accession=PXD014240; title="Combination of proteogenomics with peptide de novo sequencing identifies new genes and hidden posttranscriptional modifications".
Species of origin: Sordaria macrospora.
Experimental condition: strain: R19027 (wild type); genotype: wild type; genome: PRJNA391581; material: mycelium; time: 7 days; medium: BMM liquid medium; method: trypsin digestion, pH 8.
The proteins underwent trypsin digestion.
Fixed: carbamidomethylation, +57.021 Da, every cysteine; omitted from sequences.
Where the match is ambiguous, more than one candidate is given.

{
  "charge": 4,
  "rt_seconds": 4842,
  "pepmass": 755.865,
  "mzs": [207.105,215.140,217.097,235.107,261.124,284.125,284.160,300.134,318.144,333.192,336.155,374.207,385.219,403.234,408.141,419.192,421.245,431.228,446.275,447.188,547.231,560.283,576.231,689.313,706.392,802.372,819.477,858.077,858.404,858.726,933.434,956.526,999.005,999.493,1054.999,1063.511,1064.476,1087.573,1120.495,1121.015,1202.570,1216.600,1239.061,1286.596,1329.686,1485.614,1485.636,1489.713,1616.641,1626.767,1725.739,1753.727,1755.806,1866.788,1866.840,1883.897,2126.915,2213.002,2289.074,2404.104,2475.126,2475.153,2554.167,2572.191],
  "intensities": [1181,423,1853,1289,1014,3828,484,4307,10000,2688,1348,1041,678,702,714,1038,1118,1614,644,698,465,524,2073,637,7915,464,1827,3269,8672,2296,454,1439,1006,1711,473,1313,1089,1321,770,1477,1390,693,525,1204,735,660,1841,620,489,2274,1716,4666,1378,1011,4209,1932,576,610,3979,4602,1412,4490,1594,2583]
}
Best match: FSTIPADYEIQEHCLEMHLPYLWK, 99%
Chemical formula: C140H202N32O39S2
Intensity explained: 74%
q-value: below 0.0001
Protein's organism: Sordaria macrospora
Residues the ladder does not order: F1-S2, P20-Y21, W23-K24
Ions assigned: 333.19 = y2 | 446.28 = y3 | 706.39 = y5 | 819.48 = y6 | 956.53 = y7 | 1087.57 = y8 | 1216.60 = y9 | 1329.69 = y10 | 1489.71 = y11 | 1626.77 = y12 | 1755.81 = y13 | 1883.90 = y14 | 999.01 = y15++ | 1063.51 = y16++ | 2289.07 = y17 | 2404.10 = y18 | 1202.57 = y18++ | 2475.15 = y19 | 2572.19 = y20 | 1286.60 = y20++ | 858.08 = y20+++ | 235.11 = b2 | 336.16 = b3 | 1866.84 = y14-NH3 | 933.43 = y14-H2O++ | 1055.00 = y16-NH3++ | 2554.17 = y20-H2O | 217.10 = b2-H2O | 318.14 = b3-H2O | 431.23 = b4-H2O | 215.14 = internal-TI | 261.12 = internal-PY | 284.13 = internal-PAD | 374.21 = internal-LPY | 408.14 = internal-DYE | 447.19 = internal-PADY | 560.28 = internal-PYLW | 576.23 = internal-PADYE | 689.31 = internal-PADYEI | 858.40 = y20+++ 13C